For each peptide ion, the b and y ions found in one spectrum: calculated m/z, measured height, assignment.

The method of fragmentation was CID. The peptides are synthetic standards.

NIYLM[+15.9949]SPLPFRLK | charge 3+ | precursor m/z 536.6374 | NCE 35
208.653  1% y3²⁺
228.134  6% b2
260.197  1% y2
282.187  1% y4²⁺
330.713  1% y5²⁺
387.255  1% y6²⁺
391.198  2% b3
416.298  1% y3
479.298  2% y8²⁺
504.282  2% b4
552.815  3% y9²⁺
563.366  1% y4
609.357  14% y10²⁺
651.317  4% b5
660.419  2% y5
674.858  1% b11²⁺
690.889  100% y11²⁺
731.400  2% b12²⁺
738.349  1% b6
747.431  3% y12²⁺
773.503  1% y6
835.402  1% b7
870.556  2% y7
948.486  1% b8
957.588  1% y8
1217.708  1% y10

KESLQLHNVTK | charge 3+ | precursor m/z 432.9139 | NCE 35
147.113  9% y1
173.092  3% b3²⁺
174.118  1% y3²⁺
231.140  1% y4²⁺
248.160  4% y2
258.145  5% b2
293.663  4% b5²⁺
299.669  11% y5²⁺
345.177  4% b3
347.229  6% y3
350.205  6% b6²⁺
356.211  8% y6²⁺
420.240  19% y7²⁺
458.261  6% b4
461.272  16% y4
475.756  8% b8²⁺
476.782  7% y8²⁺
520.298  41% y9²⁺
525.291  17% b9²⁺
575.814  84% b10²⁺
584.820  100% y10²⁺
586.320  16% b5
598.331  18% y5
699.404  5% b6
711.415  10% y6
836.462  1% b7
839.473  2% y7
952.557  1% y8
1049.574  1% b9

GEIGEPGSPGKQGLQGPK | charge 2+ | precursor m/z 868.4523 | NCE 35
244.166  1% y2
300.155  2% b3
301.187  3% y3
357.177  1% b4
429.246  2% y4
456.767  1% y9²⁺
486.219  4% b5
505.251  7% b11²⁺
505.293  7% y10²⁺
542.330  1% y5
548.809  3% y11²⁺
569.280  1% b12²⁺
577.320  1% y12²⁺
583.272  1% b6
599.351  6% y6
625.846  100% y13²⁺
640.294  1% b7
654.333  1% b14²⁺
690.367  1% y14²⁺
718.878  13% y15²⁺
727.326  16% b8
727.410  16% y7
746.873  1% b16²⁺
775.420  28% y16²⁺
795.400  1% b17²⁺
824.378  1% b9
839.942  1% y17²⁺
855.505  2% y8
881.400  1% b10
912.526  2% y9
1009.495  46% b11
1009.579  46% y10
1096.611  6% y11
1137.553  2% b12
1153.632  4% y12
1194.575  1% b13
1250.685  56% y13
1307.659  2% b14
1379.728  1% y14
1435.718  3% b15
1436.749  4% y15
1492.739  2% b16
1589.792  1% b17

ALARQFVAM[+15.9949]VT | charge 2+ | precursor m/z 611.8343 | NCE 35
185.128  1% b2
219.134  6% y2
256.166  1% b3
344.200  1% b6²⁺
366.169  5% y3
393.735  1% b7²⁺
412.267  2% b4
429.253  1% b8²⁺
437.206  12% y4
502.771  49% b9²⁺
536.275  3% y5
540.325  2% b5
552.305  100% b10²⁺
576.316  1% y10²⁺
683.343  1% y6
687.394  5% b6
786.462  26% b7
811.402  1% y7
857.499  12% b8
967.503  1% y8
1004.535  15% b9
1038.540  1% y9
1103.603  1% b10

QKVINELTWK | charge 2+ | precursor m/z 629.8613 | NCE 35
257.161  6% b2
292.182  8% b5²⁺
333.192  18% y2
356.229  21% b3
356.703  21% b6²⁺
413.245  7% b7²⁺
434.240  28% y3
452.250  45% y7²⁺
469.313  18% b4
501.785  43% y8²⁺
547.324  20% y4
676.366  36% y5
712.399  2% b6
790.409  95% y6
903.493  100% y7
926.531  11% b8
1002.562  85% y8
1112.610  16% b9
1130.657  15% y9

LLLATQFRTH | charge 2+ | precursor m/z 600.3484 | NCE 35
227.175  24% b2
257.124  6% y2
340.259  15% b3
344.680  1% y5²⁺
395.204  9% y6²⁺
411.297  8% b4
413.226  17% y3
430.722  16% y7²⁺
472.290  1% b8²⁺
487.264  100% y8²⁺
512.344  4% b5
522.814  2% b9²⁺
543.806  18% y9²⁺
560.294  45% y4
640.403  5% b6
688.353  31% y5
787.471  2% b7
789.400  66% y6
860.437  52% y7
943.572  15% b8
973.521  34% y8
1044.620  24% b9
1086.605  1% y9

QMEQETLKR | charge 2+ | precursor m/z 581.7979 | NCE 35
175.119  20% y1
259.176  4% y4²⁺
260.106  16% b2
303.214  25% y2
323.698  1% y5²⁺
387.727  32% y6²⁺
389.149  13% b3
416.298  18% y3
452.248  35% y7²⁺
494.742  23% b8²⁺
517.208  100% b4
517.346  100% y4
517.769  100% y8²⁺
646.250  36% b5
646.388  36% y5
747.298  7% b6
774.447  37% y6
860.382  17% b7
903.489  54% y7
988.477  15% b8
1034.530  10% y8

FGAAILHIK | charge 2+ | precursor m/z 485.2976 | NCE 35
147.113  5% y1
205.097  49% b2
260.197  20% y2
276.134  46% b3
312.216  3% y5²⁺
347.171  35% b4
347.734  8% y6²⁺
383.253  58% y7²⁺
397.256  30% y3
411.763  44% y8²⁺
412.245  44% b8²⁺
460.255  35% b5
510.340  100% y4
573.340  12% b6
623.424  100% y5
694.461  83% y6
710.398  32% b7
765.498  47% y7
822.520  29% y8
823.482  37% b8

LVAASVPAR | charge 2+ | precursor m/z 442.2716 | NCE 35
175.119  5% y1
213.160  38% b2
246.156  1% y2
265.158  1% y5²⁺
284.197  12% b3
336.195  1% y7²⁺
343.209  63% y3
355.234  25% b4
385.730  2% y8²⁺
529.309  46% y5
541.334  32% b6
600.346  15% y6
638.387  1% b7
671.383  100% y7
709.424  1% b8
770.452  2% y8

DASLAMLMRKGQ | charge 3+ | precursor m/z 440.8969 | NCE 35
147.076  4% y1
187.071  18% b2
204.098  1% y2
274.103  5% b3
310.171  2% y5²⁺
332.193  1% y3
366.713  2% y6²⁺
387.187  2% b4
432.233  19% y7²⁺
458.225  1% b5
467.752  55% y8²⁺
488.294  1% y4
495.249  1% b9²⁺
524.294  37% y9²⁺
559.296  11% b10²⁺
567.810  100% y10²⁺
587.807  2% b11²⁺
589.265  1% b6
603.328  1% y11²⁺
619.334  1% y5
702.349  1% b7
732.419  1% y6
833.390  1% b8
863.459  1% y7
934.496  1% y8

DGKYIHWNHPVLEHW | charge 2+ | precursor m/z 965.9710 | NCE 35
301.151  1% b3
342.156  14% y2
459.235  1% y7²⁺
464.214  9% b4
471.199  6% y3
516.257  1% y8²⁺
576.273  10% b9²⁺
577.298  17% b5
584.283  10% y4
609.296  1% y9²⁺
674.333  2% b11²⁺
677.826  4% y10²⁺
683.351  3% y5
714.357  25% b6
730.875  4% b12²⁺
734.368  4% y11²⁺
780.404  57% y6
795.397  12% b13²⁺
815.899  18% y12²⁺
863.926  95% b14²⁺
879.947  6% y13²⁺
900.436  26% b7
908.458  100% y14²⁺
917.463  22% y7
1014.479  18% b8
1031.506  24% y8
1151.538  53% b9
1217.585  39% y9
1248.591  2% b10
1347.659  16% b11
1354.644  50% y10
1460.743  14% b12
1467.728  13% y11
1589.786  31% b13
1630.791  3% y12
1726.845  1% b14